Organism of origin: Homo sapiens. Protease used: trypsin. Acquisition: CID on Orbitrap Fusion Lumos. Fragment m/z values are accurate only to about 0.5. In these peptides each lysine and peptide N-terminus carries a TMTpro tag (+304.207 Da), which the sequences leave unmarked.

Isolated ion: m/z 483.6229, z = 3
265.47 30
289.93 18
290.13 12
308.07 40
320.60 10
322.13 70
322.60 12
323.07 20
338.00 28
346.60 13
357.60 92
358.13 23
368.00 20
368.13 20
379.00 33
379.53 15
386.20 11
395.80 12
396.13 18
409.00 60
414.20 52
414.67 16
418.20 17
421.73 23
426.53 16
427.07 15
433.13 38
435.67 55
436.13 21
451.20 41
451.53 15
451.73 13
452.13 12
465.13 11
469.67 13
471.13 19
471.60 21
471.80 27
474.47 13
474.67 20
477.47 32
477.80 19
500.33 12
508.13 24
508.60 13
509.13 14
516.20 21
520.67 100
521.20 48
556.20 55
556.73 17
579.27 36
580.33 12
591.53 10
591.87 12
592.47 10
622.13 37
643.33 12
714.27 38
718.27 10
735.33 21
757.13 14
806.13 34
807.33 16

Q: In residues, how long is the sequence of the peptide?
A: Its length is 10 residues.

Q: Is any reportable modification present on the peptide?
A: No modification to report.

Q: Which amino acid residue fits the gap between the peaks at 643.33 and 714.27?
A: That is a gap of 70.94, so it matches alanine (A) (residue mass 71.04).

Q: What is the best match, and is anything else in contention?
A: QPLALNVAYR, confident

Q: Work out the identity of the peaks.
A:
520.67,b7^2
409.00,y3
556.20,b8^2
414.20,b5^2
714.27,b4
433.13,b1
622.13,y5
477.47,prec-H2O^3
338.00,y2
508.13,y4
735.33,y6
368.13,y6^2
471.13,b6^2
508.60,y9^2
643.33,b3